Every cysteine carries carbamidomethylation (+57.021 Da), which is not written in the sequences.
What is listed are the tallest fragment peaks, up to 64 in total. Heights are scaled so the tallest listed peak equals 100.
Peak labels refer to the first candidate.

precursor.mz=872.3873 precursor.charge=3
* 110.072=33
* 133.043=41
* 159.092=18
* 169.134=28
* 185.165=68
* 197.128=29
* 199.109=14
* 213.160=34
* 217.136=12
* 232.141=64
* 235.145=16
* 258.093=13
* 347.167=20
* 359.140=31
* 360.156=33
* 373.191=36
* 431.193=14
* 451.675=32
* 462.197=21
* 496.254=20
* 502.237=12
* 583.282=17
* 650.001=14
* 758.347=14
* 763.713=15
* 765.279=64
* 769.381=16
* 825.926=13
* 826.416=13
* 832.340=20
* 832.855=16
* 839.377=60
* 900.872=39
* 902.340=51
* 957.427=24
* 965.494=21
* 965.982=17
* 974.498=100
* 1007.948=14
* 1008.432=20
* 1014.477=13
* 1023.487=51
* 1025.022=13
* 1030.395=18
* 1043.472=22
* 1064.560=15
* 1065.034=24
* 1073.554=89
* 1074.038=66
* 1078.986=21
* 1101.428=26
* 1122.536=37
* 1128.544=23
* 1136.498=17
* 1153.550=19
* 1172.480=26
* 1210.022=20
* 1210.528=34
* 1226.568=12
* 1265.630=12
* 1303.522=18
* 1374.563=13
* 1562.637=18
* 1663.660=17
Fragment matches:
* 232.141 = y2 +GR
* 347.167 = y3 +D
* 462.197 = y4 +D
* 765.279 = y7 +GMD
* 902.340 = y8 +H
* 451.675 = y8++
* 1030.395 = y9 +Q
* 1101.428 = y10 +A
* 1172.480 = y11 +A
* 1303.522 = y12 +M
* 1374.563 = y13 +A
* 1562.637 = y15 +ST
* 1663.660 = y16 +T
* 832.340 = y16++
* 900.872 = y17++ +H
* 957.427 = y18++ +L
* 1007.948 = y19++ +T
* 1043.472 = y20++ +A
* 1078.986 = y21++ +A
* 1136.498 = y22++ +D
* 1210.022 = y23++ +F
* 839.377 = y24+++ +P
* 197.128 = b2 +VP
* 583.282 = b6-H2O
* 1122.536 = b11-H2O
* 169.134 = a2
* 360.156 = int. PFD
* 431.193 = int. PFDA
* 110.072 = imm. H
* 1210.528 = y23++ iso1
Proposed sequence: VPFDAATLHTSTAMAAQHGMDDDGR
P(correct): 0.99
Competing matches: none in contention
Chemical formula: C108H167N33O39S2; Calculated mass: 2614.1540 Da; Protein match: Gelsolin (GSN, Q3SX14); Location: 369-393; Precursor neutral mass: 2614.140 Da

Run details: The analysed material came from Bos taurus. Protease: trypsin. The spectra come from Q Exactive HF, and fragmentation was by HCD.